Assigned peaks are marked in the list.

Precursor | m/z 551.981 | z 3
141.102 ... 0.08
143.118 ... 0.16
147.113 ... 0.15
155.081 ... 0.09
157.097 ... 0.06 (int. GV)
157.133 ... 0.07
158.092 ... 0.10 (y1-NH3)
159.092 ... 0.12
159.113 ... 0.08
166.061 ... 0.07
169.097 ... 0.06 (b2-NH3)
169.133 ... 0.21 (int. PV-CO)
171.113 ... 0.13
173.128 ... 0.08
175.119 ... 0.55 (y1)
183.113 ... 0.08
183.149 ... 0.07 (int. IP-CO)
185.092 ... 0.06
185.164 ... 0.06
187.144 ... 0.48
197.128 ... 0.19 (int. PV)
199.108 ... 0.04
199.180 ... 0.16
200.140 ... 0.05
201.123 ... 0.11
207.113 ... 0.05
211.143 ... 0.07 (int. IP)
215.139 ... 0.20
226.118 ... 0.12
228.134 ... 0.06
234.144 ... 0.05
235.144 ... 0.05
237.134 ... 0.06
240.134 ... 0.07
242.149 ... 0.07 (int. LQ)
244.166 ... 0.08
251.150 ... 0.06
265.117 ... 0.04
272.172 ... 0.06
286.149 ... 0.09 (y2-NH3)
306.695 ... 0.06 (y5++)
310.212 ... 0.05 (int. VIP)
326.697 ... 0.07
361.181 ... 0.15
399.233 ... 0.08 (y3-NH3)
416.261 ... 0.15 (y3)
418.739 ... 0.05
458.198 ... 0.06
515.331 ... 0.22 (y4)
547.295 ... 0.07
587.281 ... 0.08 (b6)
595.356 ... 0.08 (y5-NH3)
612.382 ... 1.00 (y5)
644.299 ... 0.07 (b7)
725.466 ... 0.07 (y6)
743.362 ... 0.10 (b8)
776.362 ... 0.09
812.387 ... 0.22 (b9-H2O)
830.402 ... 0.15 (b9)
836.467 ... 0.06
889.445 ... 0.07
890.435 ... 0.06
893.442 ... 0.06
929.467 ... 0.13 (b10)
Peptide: KGQSADGVSVIPVLQR
P(correct): 0.99
Elemental formula: C71H124N22O23
Calculated mass: 1652.9210 Da
Backbone bonds with an ion: 9 of 15
Protein match: ADP-sugar pyrophosphatase (NUDT5, A0A9L0R751)
Residues: 118-133
Protein's organism: Equus caballus
Measured neutral mass: 1652.921 Da
Residues whose order the peaks leave open: K1-D6, L14-Q15

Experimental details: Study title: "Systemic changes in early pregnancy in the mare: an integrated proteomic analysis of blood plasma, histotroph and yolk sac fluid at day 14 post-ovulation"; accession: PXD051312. In terms of species, the sample is from Equus caballus. The enzyme used for digestion was trypsin. Fragmentation type: HCD.